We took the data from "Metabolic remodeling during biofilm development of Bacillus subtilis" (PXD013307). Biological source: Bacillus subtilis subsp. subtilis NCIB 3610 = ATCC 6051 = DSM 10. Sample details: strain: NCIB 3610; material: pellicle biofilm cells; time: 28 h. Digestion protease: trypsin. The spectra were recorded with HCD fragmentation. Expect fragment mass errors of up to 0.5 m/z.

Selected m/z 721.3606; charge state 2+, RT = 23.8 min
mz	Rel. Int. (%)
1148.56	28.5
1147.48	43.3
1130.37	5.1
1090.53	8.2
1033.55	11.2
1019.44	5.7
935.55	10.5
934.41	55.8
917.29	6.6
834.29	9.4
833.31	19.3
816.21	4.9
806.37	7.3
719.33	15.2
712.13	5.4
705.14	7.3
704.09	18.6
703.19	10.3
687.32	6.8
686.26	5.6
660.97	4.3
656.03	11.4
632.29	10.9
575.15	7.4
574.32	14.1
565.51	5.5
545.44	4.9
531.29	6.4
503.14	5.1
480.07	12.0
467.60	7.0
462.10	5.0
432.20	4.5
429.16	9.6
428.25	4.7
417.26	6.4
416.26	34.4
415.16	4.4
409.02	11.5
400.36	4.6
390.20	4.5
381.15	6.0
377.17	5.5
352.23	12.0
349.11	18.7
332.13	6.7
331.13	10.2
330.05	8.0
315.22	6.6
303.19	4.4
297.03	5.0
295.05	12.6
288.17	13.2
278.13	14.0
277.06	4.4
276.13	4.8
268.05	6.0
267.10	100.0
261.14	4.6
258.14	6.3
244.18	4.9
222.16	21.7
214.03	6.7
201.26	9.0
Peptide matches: {"MYGGVTNSTDLRK": 0.99}
Modified residues: none
Elemental formula: C60H100N18O21S
Mass error: +2.4 ppm
Matched intensity: 56%
Backbone bonds with an ion: 11 of 12
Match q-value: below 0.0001
Taxon: Bacillus subtilis
Observed mass: 1440.707 Da
Order not shown by the fragments: R12-K13
Ion assignments:
267.10  a2
934.41  y8
1147.48  y11
416.26  y3
1148.56  y11 13C
833.31  y7
719.33  y6
574.32  y11²⁺
295.05  b2
480.07  a5
409.02  b4
656.03  y12²⁺
1033.55  y9
632.29  y5
935.55  y8 13C
834.29  y7 13C
1090.53  y10
531.29  y4
381.15  a4
303.19  y2